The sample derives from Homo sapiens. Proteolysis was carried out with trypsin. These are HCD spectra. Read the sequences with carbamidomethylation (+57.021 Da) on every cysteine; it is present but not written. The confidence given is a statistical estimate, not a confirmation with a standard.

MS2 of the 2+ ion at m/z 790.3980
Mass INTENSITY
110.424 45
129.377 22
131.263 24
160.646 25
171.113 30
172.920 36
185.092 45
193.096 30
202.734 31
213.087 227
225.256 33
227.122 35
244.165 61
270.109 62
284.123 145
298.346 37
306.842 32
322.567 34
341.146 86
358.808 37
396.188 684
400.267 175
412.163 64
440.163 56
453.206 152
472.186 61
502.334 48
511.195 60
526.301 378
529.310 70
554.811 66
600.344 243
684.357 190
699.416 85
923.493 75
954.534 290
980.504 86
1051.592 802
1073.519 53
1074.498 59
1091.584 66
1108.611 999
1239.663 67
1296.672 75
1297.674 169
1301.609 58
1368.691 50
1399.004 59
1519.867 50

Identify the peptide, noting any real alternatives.
PDAGMGPPSAVAERPK - almost certain

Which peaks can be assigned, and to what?
244.165: y2 | 400.267: y3 | 529.310: y4 | 600.344: y5 | 699.416: y6 | 954.534: y9 | 1051.592: y10 | 526.301: y10^2 | 1108.611: y11 | 554.811: y11^2 | 1239.663: y12 | 1296.672: y13 | 684.357: y14^2 | 213.087: b2 | 284.123: b3 | 341.146: b4 | 472.186: b5 | 1091.584: y11-NH3 | 511.195: b6-H2O | 185.092: a2 | 171.113: int AV